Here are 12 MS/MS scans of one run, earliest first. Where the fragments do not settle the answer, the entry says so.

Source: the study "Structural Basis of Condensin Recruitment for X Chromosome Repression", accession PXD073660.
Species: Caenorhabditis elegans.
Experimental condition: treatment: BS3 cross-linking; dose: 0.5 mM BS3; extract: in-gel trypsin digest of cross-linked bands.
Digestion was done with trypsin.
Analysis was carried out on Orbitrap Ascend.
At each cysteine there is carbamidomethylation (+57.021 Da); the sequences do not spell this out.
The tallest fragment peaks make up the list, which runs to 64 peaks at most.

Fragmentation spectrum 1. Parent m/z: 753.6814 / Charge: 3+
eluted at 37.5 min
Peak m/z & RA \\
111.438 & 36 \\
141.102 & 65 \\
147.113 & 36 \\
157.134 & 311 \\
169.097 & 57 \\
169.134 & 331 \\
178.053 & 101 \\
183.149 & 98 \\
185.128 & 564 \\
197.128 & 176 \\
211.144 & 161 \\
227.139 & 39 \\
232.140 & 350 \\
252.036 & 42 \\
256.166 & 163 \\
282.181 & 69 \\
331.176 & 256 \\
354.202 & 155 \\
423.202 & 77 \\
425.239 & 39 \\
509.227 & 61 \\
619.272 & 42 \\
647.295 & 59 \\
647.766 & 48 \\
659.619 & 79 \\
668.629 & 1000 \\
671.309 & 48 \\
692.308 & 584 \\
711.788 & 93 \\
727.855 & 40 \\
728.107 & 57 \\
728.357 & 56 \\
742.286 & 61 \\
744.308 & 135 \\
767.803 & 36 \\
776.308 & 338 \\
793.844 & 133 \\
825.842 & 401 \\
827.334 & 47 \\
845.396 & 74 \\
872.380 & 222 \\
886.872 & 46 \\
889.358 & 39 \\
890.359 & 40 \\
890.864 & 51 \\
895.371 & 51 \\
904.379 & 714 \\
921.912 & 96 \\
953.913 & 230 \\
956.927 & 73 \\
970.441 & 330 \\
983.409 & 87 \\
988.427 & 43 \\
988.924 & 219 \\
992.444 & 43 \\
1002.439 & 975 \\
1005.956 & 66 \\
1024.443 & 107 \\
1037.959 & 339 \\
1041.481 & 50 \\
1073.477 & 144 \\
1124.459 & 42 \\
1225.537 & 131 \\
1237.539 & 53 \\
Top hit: (me2)-LAAPVEVEEM(ox)EGDNNRNDGR (low)
Assignments: {"y(2)": 232.140, "y(7)": 845.396, "y(7)++": 423.202, "y(9)++": 509.227, "y(12)++": 711.788, "y(13)++": 776.308, "y(14)++": 825.842, "y(15)++": 890.359, "y(17)++": 988.427, "y(13)-CH4SO++": 744.308, "y(13)-NH3++": 767.803, "y(14)-CH4SO++": 793.844, "y(15)++ isotope": 890.864}

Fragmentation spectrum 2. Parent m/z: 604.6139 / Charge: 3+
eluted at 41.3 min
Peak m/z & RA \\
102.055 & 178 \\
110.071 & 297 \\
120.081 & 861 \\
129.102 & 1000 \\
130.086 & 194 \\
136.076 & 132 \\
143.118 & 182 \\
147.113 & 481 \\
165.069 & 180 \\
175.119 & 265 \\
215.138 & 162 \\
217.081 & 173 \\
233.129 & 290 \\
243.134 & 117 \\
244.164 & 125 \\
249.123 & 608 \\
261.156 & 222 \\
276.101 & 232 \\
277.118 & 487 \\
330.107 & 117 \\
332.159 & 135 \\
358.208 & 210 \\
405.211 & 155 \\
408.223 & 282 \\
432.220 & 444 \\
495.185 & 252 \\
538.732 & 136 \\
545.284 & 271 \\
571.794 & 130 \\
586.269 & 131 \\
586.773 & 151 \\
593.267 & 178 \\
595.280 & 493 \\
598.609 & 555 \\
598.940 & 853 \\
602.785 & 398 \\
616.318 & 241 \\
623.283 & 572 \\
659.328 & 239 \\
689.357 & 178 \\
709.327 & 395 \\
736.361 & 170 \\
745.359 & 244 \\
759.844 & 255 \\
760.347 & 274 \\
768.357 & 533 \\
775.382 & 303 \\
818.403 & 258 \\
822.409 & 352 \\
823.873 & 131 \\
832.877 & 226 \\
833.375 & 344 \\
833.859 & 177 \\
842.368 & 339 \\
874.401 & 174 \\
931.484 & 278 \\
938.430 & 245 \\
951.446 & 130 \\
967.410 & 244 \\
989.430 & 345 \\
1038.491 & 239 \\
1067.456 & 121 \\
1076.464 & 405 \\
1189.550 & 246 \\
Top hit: KFEW(diox)LSDEEAHFNK (fairly high)
Assignments: {"y(1)": 147.113, "y(2)": 261.156, "y(3)": 408.223, "y(4)": 545.284, "y(5)": 616.318, "y(6)": 745.359, "y(7)": 874.401, "y(8)": 989.430, "y(9)": 1076.464, "y(9)++": 538.732, "y(10)": 1189.550, "y(10)++": 595.280, "y(13)++": 842.368, "b(3)": 405.211, "b(4)": 623.283, "b(5)": 736.361, "b(7)": 938.430, "b(8)": 1067.456, "b(13)++": 833.375, "y(1)-H2O": 129.102, "y(1)-NH3": 130.086, "y(10)-H2O++": 586.269, "y(10)-NH3++": 586.773, "y(13)-NH3++": 833.859, "precursor-H2O+++": 598.609, "precursor-NH3+++": 598.940, "int FE-CO": 249.123, "int FE": 277.118, "int W(diox)L": 332.159, "int FEW(diox)": 495.185, "E immonium": 102.055, "H immonium": 110.071, "F immonium": 120.081}

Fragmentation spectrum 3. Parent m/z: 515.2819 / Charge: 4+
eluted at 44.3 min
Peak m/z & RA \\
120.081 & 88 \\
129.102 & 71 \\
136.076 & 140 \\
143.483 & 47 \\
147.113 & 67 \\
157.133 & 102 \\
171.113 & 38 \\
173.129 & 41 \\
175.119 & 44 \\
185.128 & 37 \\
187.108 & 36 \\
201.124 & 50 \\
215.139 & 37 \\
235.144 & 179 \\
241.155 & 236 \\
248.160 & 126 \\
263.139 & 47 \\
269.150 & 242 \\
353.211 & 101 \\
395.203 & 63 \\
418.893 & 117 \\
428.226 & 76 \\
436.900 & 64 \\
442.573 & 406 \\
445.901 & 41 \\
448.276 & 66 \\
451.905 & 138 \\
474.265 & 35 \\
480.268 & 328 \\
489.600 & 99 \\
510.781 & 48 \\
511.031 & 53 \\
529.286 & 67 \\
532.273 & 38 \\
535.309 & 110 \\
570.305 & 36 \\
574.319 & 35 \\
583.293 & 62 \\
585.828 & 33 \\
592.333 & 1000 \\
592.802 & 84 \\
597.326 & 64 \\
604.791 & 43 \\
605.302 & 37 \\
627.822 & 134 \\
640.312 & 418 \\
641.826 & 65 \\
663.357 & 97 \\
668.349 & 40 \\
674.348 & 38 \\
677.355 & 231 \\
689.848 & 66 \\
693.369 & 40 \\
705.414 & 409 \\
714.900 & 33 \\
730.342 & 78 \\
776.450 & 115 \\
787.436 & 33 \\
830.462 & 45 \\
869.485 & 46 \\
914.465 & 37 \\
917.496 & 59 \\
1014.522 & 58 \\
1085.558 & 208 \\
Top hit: (+26)-IESEGLRKEDVAIGSSITK (fairly high)
Assignments: {"y(1)": 147.113, "y(2)": 248.160, "y(4)": 448.276, "y(5)": 535.309, "y(6)": 592.333, "y(7)": 705.414, "y(7)++": 353.211, "y(8)": 776.450, "y(17)+++": 597.326, "b(2)": 269.150, "b(10)+++": 395.203, "b(11)+++": 428.226, "b(12)++": 677.355, "b(12)+++": 451.905, "b(13)+++": 489.600, "y(1)-H2O": 129.102, "y(6)-H2O": 574.319, "b(10)-H2O++": 583.293, "b(12)-H2O++": 668.349, "a(2)": 241.155, "precursor-H2O++++": 510.781, "int AI-CO": 157.133, "int GL": 171.113, "int SI-CO": 173.129, "int AI": 185.128, "int SI": 201.124, "int IT": 215.139, "precursor-H2O++++ isotope": 511.031}

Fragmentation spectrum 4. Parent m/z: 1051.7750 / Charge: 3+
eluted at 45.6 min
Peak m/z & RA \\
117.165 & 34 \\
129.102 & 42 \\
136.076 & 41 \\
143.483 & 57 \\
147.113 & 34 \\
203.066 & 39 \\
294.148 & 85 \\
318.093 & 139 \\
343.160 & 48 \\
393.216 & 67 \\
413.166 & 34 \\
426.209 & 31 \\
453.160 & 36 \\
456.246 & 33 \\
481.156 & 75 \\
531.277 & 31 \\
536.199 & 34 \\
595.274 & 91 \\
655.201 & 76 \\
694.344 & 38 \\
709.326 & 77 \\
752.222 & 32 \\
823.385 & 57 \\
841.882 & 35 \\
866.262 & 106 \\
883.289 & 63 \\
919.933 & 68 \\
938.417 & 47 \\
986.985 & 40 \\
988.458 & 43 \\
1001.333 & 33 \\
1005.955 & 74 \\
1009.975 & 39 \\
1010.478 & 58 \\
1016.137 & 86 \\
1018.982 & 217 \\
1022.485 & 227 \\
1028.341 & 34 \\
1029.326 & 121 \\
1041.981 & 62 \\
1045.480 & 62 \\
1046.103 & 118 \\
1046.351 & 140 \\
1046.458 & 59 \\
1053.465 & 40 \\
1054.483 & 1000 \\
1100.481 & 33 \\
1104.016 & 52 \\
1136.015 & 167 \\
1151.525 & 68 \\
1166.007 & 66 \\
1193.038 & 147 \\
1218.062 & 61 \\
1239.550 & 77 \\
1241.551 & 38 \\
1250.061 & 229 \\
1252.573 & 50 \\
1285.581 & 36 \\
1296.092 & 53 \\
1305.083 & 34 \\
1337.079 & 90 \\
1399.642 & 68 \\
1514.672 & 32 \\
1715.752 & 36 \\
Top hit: no reliable match

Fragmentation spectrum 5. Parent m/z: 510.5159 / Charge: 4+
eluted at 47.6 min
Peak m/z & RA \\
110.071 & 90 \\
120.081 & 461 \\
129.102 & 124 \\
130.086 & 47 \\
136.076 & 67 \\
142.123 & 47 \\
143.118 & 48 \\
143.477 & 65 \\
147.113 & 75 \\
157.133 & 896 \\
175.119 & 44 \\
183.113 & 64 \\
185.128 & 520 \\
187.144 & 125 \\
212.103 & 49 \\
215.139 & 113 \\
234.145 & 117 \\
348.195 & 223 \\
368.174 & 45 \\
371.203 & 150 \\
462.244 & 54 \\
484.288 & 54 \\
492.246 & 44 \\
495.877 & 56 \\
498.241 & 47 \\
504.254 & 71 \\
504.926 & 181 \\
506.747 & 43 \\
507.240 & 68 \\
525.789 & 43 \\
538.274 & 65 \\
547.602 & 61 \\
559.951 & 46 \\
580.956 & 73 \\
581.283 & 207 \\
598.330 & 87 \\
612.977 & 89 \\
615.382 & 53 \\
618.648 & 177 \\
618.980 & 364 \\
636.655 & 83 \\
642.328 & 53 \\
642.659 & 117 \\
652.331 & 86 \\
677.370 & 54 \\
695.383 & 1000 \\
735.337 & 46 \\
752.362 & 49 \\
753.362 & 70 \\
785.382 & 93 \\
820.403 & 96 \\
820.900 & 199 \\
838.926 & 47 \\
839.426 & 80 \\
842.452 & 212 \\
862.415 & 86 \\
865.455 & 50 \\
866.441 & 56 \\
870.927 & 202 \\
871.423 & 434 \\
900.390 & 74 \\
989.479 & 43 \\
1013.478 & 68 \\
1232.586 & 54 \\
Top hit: LALTASHIN(deam)QM(ox)FPNIHSK (medium); or LALTASHINQ(deam)M(ox)FPNIHSK (very low)
Same sequence; the site is what is uncertain.
Assignments, taking the likeliest candidate: {"y(1)": 147.113, "y(2)": 234.145, "y(3)": 371.203, "y(4)": 484.288, "y(5)": 598.330, "y(6)": 695.383, "y(6)++": 348.195, "y(7)": 842.452, "y(8)": 989.479, "y(10)": 1232.586, "y(13)++": 785.382, "y(14)++": 820.900, "y(14)+++": 547.602, "y(15)++": 871.423, "y(15)+++": 581.283, "y(16)+++": 618.980, "y(17)+++": 642.659, "b(2)": 185.128, "b(10)++": 525.789, "y(1)-H2O": 129.102, "y(1)-NH3": 130.086, "y(6)-H2O": 677.370, "y(15)-CH4SO++": 839.426, "y(15)-H2O++": 862.415, "a(2)": 157.133, "int LT-CO": 187.144, "int PN": 212.103, "int LT": 215.139, "int PNIH": 462.244, "H immonium": 110.071, "F immonium": 120.081}

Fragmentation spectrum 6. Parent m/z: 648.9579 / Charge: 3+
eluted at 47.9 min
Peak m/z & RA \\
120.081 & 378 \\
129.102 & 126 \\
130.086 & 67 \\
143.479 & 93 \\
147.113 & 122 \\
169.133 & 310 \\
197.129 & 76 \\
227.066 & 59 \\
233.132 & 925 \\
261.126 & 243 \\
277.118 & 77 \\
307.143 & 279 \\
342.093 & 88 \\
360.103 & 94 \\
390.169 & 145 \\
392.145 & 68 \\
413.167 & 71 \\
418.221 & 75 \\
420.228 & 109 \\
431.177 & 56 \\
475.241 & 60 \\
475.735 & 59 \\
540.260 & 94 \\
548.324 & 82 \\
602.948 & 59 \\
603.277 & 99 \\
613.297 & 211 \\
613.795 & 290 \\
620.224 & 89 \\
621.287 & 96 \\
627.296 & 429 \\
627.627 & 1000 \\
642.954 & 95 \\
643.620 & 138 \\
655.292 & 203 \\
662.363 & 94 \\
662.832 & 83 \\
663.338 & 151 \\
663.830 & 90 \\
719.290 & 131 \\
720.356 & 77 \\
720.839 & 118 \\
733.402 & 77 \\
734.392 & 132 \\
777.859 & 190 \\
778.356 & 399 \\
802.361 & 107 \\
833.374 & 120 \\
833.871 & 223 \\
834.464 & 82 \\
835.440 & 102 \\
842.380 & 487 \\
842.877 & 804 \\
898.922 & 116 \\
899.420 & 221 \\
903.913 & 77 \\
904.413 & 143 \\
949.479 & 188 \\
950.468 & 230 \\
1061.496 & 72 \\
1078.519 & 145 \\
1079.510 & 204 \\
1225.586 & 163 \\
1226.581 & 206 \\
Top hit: M(ox)LEDDVFEDTAN(deam)KICK (medium)
Assignments: {"y(1)": 147.113, "y(2)": 307.143, "y(3)": 420.228, "y(4)": 548.324, "y(5)": 663.338, "y(6)": 734.392, "y(7)": 835.440, "y(7)++": 418.221, "y(8)": 950.468, "y(8)++": 475.735, "y(9)": 1079.510, "y(9)++": 540.260, "y(10)": 1226.581, "y(10)++": 613.795, "y(12)++": 720.839, "y(13)++": 778.356, "y(14)++": 842.877, "y(15)++": 899.420, "b(2)": 261.126, "b(3)": 390.169, "b(5)": 620.224, "b(6)": 719.290, "y(1)-H2O": 129.102, "y(1)-NH3": 130.086, "y(9)-H2O": 1061.496, "y(14)-H2O++": 833.871, "b(2)-CH4SO": 197.129, "b(6)-CH4SO": 655.292, "b(7)-CH4SO": 802.361, "a(2)": 233.132, "precursor-CH4SO+++": 627.627, "precursor-H2O+++": 642.954, "int FE": 277.118, "int EDD-H2O": 342.093, "int EDD": 360.103, "int FED": 392.145, "F immonium": 120.081}

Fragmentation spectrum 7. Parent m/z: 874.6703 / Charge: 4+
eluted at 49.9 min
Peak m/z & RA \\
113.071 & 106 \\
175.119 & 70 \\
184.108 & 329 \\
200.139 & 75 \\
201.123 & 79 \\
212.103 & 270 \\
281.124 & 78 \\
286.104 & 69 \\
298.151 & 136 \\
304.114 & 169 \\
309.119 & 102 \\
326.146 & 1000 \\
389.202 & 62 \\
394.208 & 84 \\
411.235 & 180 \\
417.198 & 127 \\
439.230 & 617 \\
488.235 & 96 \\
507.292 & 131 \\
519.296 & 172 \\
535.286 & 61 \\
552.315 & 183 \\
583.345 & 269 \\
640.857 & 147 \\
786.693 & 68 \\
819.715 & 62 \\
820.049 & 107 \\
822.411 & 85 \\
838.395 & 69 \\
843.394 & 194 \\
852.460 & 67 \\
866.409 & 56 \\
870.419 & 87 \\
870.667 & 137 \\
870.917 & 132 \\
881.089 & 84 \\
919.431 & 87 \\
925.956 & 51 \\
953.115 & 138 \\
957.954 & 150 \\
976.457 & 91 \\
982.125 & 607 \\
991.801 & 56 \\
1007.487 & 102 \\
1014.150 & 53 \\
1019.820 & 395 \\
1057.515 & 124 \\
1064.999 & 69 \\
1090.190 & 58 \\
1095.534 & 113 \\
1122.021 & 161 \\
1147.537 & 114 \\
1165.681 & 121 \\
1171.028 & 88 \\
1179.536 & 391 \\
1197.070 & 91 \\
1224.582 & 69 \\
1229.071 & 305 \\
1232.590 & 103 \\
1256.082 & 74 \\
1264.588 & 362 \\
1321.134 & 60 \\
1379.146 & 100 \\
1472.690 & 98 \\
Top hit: (+26)-NANLISTDIAVDNDVNM(ox)EEDDKPGPSRPATVR (fairly high)
Assignments: {"y(1)": 175.119, "y(10)++": 519.296, "y(11)": 1165.681, "y(11)++": 583.345, "y(12)++": 640.857, "y(17)++": 957.954, "y(18)++": 1007.487, "y(19)++": 1064.999, "y(20)++": 1122.021, "y(21)++": 1179.536, "y(21)+++": 786.693, "y(22)++": 1229.071, "y(22)+++": 819.715, "y(23)++": 1264.588, "y(23)+++": 843.394, "y(24)++": 1321.134, "y(24)+++": 881.089, "y(25)+++": 919.431, "y(26)+++": 953.115, "y(27)++": 1472.690, "y(27)+++": 982.125, "y(28)+++": 1019.820, "y(29)+++": 1057.515, "y(30)+++": 1095.534, "b(2)": 212.103, "b(3)": 326.146, "b(4)": 439.230, "b(5)": 552.315, "y(17)-CH4SO++": 925.956, "y(21)-CH4SO++": 1147.537, "y(21)-NH3++": 1171.028, "y(22)-CH4SO++": 1197.070, "y(23)-CH4SO++": 1232.590, "y(23)-NH3++": 1256.082, "b(3)-NH3": 309.119, "b(5)-NH3": 535.286, "b(8)-NH3": 838.395, "a(1)": 113.071, "a(2)": 184.108, "a(3)": 298.151, "a(4)": 411.235, "precursor-NH3++++": 870.419, "int IS": 201.123, "int STD-H2O": 286.104, "int STD": 304.114, "int ISTD": 417.198, "y(22)+++ isotope": 820.049, "precursor-NH3++++ isotope": 870.667, "precursor-NH3++++ 2nd isotope": 870.917}

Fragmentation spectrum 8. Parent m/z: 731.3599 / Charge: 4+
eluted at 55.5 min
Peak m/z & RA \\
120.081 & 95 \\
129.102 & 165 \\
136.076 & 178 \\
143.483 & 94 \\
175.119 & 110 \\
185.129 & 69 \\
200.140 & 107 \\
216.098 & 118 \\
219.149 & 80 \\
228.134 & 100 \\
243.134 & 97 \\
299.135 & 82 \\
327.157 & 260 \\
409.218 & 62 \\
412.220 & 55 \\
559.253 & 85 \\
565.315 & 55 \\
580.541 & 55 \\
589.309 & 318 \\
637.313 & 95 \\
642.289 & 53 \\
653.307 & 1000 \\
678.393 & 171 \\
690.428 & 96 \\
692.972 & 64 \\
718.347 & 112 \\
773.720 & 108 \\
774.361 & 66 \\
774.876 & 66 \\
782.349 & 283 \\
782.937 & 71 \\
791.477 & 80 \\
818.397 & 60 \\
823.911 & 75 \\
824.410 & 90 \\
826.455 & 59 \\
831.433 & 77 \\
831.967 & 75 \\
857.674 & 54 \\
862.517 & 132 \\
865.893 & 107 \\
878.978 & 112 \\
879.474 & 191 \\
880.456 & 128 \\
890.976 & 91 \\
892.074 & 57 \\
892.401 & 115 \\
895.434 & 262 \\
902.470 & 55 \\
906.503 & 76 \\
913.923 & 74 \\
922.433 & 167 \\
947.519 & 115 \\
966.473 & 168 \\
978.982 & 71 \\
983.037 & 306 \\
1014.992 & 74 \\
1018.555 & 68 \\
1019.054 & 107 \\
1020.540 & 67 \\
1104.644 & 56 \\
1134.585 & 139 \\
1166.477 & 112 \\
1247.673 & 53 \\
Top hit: unassigned

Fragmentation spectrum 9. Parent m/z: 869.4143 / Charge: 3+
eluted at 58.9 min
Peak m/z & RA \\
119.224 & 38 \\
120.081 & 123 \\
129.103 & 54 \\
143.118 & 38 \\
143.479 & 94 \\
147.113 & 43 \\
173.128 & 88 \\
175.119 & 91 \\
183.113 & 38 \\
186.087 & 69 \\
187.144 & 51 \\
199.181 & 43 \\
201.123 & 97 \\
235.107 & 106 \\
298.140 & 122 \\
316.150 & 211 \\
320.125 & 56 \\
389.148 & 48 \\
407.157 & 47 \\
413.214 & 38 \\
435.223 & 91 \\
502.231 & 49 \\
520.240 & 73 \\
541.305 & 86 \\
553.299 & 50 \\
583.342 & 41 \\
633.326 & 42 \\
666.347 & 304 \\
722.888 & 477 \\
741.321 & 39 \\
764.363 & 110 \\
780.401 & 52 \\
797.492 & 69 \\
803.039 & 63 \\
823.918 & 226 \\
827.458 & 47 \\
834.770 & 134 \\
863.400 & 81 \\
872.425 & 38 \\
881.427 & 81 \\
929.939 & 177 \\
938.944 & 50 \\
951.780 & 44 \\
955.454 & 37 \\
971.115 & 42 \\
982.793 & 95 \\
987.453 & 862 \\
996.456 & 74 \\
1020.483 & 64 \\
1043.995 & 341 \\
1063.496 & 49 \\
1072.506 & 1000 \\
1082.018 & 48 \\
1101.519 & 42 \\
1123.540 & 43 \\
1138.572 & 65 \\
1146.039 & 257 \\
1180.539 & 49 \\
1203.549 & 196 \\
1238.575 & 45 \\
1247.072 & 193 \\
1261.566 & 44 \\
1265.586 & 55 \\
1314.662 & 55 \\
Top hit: LSDFGLDD(-h2o)DSDLPEFNRFPPATR (very low); or LSDFGLDDD(-h2o)SDLPEFNRFPPATR (very low); or LSDFGLD(-h2o)DDSDLPEFNRFPPATR (very low)
Same sequence; the site is what is uncertain.
Assignments, taking the likeliest candidate: {"y(1)": 175.119, "y(5)": 541.305, "y(9)++": 553.299, "y(11)++": 666.347, "y(12)++": 722.888, "y(13)++": 780.401, "y(14)++": 823.918, "y(15)++": 881.427, "y(16)++": 929.939, "y(17)++": 987.453, "y(18)++": 1043.995, "y(19)++": 1072.506, "y(20)++": 1146.039, "y(20)+++": 764.363, "y(21)++": 1203.549, "y(22)++": 1247.072, "b(2)": 201.123, "b(3)": 316.150, "b(5)": 520.240, "b(6)": 633.326, "y(7)-NH3": 827.458, "y(11)-NH3": 1314.662, "y(15)-H2O++": 872.425, "y(19)-H2O++": 1063.496, "b(2)-H2O": 183.113, "b(3)-H2O": 298.140, "b(5)-H2O": 502.231, "a(2)": 173.128, "precursor-H2O+++": 863.400, "int DFG": 320.125, "int SDFG": 407.157, "F immonium": 120.081}

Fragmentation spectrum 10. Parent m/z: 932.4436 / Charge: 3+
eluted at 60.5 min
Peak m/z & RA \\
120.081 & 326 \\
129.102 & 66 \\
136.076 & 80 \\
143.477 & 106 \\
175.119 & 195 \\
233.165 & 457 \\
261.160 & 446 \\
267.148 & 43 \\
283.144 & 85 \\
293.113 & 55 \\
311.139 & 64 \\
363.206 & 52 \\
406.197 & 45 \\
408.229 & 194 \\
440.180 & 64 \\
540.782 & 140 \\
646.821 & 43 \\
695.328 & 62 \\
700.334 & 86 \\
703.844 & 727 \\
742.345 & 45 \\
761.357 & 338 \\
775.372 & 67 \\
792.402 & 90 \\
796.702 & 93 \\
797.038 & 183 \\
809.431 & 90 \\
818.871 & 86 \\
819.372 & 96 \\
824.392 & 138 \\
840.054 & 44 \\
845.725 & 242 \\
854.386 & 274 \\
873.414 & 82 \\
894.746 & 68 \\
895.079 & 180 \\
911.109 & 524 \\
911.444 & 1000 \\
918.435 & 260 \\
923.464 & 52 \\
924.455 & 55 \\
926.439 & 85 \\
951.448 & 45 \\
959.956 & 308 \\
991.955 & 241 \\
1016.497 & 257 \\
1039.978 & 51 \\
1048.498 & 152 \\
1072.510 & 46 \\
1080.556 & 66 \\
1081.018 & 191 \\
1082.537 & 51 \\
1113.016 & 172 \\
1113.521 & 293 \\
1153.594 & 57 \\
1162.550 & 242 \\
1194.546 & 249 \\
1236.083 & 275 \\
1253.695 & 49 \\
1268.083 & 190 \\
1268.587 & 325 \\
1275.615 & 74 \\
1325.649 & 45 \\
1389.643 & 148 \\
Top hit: LFFYEIM(ox)KADDNPDRDW(diox)FGVIR (fairly high)
Assignments: {"y(1)": 175.119, "y(6)": 809.431, "y(7)": 924.455, "y(8)": 1080.556, "y(8)++": 540.782, "y(10)++": 646.821, "y(11)++": 703.844, "y(12)++": 761.357, "y(13)++": 818.871, "y(14)++": 854.386, "y(15)++": 918.435, "y(16)++": 991.955, "y(17)++": 1048.498, "y(18)++": 1113.016, "y(19)++": 1194.546, "y(19)+++": 796.702, "y(20)++": 1268.083, "y(20)+++": 845.725, "y(21)+++": 894.746, "b(2)": 261.160, "b(3)": 408.229, "b(5)": 700.334, "b(11)": 1389.643, "b(11)++": 695.328, "y(6)-NH3": 792.402, "y(10)-NH3": 1275.615, "y(16)-CH4SO++": 959.956, "y(17)-CH4SO++": 1016.497, "y(17)-NH3++": 1039.978, "y(18)-CH4SO++": 1081.018, "y(19)-CH4SO++": 1162.550, "y(20)-CH4SO++": 1236.083, "b(11)-CH4SO": 1325.649, "a(2)": 233.165, "precursor-CH4SO+++": 911.109, "precursor-H2O+++": 926.439, "int FY-CO": 283.144, "int YE": 293.113, "int FY": 311.139, "int YEI": 406.197, "int FYE": 440.180, "F immonium": 120.081, "Y immonium": 136.076, "y(19)+++ isotope": 797.038, "y(13)++ isotope": 819.372, "y(21)+++ isotope": 895.079, "precursor-CH4SO+++ isotope": 911.444, "y(18)++ isotope": 1113.521, "y(20)++ isotope": 1268.587}

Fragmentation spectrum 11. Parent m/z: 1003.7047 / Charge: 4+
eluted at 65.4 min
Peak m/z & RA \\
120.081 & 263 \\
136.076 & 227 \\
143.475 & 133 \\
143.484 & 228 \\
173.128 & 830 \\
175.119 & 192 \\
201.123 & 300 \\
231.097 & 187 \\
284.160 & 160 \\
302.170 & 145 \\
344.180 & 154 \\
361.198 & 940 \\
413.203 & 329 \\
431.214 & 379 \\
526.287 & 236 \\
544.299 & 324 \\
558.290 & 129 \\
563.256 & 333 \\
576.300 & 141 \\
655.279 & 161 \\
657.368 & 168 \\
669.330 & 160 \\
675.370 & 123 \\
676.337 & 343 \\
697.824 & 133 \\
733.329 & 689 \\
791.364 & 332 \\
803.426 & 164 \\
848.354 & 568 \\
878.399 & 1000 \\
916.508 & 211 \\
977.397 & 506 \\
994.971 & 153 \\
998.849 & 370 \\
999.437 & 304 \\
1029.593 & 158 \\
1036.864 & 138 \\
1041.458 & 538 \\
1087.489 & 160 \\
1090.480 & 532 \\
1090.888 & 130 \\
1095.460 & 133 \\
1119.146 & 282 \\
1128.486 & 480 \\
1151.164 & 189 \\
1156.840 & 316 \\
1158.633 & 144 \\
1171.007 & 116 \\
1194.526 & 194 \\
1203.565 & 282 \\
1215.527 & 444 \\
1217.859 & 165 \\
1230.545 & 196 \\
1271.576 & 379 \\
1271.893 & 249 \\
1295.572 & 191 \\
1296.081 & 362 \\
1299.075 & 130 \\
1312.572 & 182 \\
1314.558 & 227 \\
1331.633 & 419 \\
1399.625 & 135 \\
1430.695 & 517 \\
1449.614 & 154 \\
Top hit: SITEIIAEADNNIPSEQIDKDIDSFSSYSDISDWR + a calcium ion in place of two protons (+37.947 Da) (site open) (fairly high)
Assignments: {"y(1)": 175.119, "y(2)": 361.198, "y(4)": 563.256, "y(5)": 676.337, "y(6)": 791.364, "y(7)": 878.399, "y(8)": 1041.458, "y(9)": 1128.486, "y(10)": 1215.527, "y(12)": 1449.614, "y(22)++": 1295.572, "y(28)+++": 1095.460, "y(29)+++": 1119.146, "y(30)+++": 1156.840, "y(31)+++": 1194.526, "b(2)": 201.123, "b(3)": 302.170, "b(4)": 431.214, "b(5)": 544.299, "b(3)-H2O": 284.160, "b(4)-H2O": 413.203, "b(5)-H2O": 526.287, "a(2)": 173.128, "precursor-NH3++++": 999.437, "int TE": 231.097, "int ITE": 344.180, "F immonium": 120.081, "Y immonium": 136.076, "y(22)++ isotope": 1296.081}

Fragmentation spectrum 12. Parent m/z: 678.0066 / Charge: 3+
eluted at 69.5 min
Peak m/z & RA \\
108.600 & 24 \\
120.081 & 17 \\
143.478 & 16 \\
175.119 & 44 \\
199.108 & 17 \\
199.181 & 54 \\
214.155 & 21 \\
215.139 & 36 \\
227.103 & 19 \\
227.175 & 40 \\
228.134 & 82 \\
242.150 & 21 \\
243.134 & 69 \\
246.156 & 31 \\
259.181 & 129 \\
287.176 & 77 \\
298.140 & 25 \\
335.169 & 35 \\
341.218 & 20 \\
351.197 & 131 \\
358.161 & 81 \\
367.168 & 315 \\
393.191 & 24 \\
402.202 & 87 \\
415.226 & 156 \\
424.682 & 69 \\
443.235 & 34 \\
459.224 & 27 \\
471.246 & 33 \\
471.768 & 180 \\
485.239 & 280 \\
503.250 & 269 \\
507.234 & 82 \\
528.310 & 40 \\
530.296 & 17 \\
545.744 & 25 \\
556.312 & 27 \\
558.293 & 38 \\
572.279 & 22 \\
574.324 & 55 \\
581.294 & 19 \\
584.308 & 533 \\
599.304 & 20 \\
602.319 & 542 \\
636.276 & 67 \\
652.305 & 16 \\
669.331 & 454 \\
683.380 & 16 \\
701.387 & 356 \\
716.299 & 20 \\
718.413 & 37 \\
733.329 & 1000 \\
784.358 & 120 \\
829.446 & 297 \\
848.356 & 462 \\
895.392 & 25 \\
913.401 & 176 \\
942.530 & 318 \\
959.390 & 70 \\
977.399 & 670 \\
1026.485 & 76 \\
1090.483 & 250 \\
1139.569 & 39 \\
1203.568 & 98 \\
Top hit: (+26)-FLDTVVQLLEDPENM(ox)AR (fairly high)
Assignments: {"y(1)": 175.119, "y(2)": 246.156, "y(3)": 393.191, "y(4)": 507.234, "y(5)": 636.276, "y(6)": 733.329, "y(6)++": 367.168, "y(7)": 848.356, "y(7)++": 424.682, "y(8)": 977.399, "y(9)": 1090.483, "y(9)++": 545.744, "y(10)": 1203.568, "b(2)": 287.176, "b(3)": 402.202, "b(4)": 503.250, "b(5)": 602.319, "b(6)": 701.387, "b(7)": 829.446, "b(8)": 942.530, "y(4)-CH4SO": 443.235, "y(5)-CH4SO": 572.279, "y(6)-CH4SO": 669.331, "y(6)-NH3": 716.299, "y(6)-CH4SO++": 335.169, "y(6)-H2O++": 358.161, "y(7)-CH4SO": 784.358, "y(8)-CH4SO": 913.401, "y(8)-H2O": 959.390, "y(9)-CH4SO": 1026.485, "y(10)-CH4SO": 1139.569, "b(4)-H2O": 485.239, "b(5)-H2O": 584.308, "b(6)-H2O": 683.380, "a(2)": 259.181, "a(5)": 574.324, "int PE-CO": 199.108, "int LL-CO": 199.181, "int QL-CO": 214.155, "int LE-CO": 215.139, "int PE": 227.103, "int LL": 227.175, "int VQ": 228.134, "int QL": 242.150, "int LE": 243.134, "int VQL": 341.218, "int LLED": 471.246, "F immonium": 120.081}